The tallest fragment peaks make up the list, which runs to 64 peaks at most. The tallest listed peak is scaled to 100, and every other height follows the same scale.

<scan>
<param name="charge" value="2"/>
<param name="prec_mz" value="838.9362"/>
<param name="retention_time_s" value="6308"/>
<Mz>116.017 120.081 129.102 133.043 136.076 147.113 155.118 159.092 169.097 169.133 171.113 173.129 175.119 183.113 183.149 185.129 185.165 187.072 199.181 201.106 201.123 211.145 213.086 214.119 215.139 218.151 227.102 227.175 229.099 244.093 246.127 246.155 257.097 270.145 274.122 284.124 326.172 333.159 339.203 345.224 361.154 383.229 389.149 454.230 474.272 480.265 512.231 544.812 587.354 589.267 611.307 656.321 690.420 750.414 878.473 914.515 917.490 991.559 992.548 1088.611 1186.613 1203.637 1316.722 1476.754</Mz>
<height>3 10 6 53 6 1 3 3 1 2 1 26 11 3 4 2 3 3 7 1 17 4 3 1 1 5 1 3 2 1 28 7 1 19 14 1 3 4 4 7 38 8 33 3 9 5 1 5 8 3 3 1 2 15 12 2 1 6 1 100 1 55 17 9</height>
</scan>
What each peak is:
1088.61: y9
1203.64: y10
133.04: imm C(cam)
361.15: b3
389.15: int. C(cam)ID
246.13: int. LC(cam)-28
173.13: a2
1316.72: y11
201.12: b2
750.41: y6
274.12: int. LC(cam)
878.47: y7
175.12: y1
1476.75: y12
474.27: y4
587.35: y5
246.16: y2
345.22: y3
136.08: imm Y
991.56: y8
544.81: y9^2
183.15: int. PL-28
339.20: int. PLQ
333.16: a3
211.15: int. PL
326.17: int. IDP
589.27: b5
183.11: b2-18
213.09: int. DP
454.23: int. DPLQ
171.11: int. VA
1186.61: y10-17
Putative peptide: SLC(cam)IDPLQYLEVAR [99%]
Modifications: carbamidomethylation on C3
Formula: C74H121N19O23S
Precursor error: -1.5 ppm
Share of listed intensity explained: 83%
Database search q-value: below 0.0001
Organism: Myxococcus xanthus
Precursor neutral mass: 1675.858 Da

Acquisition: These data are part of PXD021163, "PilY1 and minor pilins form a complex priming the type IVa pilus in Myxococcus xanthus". Material from Myxococcus xanthus DK 1622 was analysed. Experimental condition: strain: DK1622 derivative. Peptides were generated by digestion with trypsin. The data come from Q Exactive.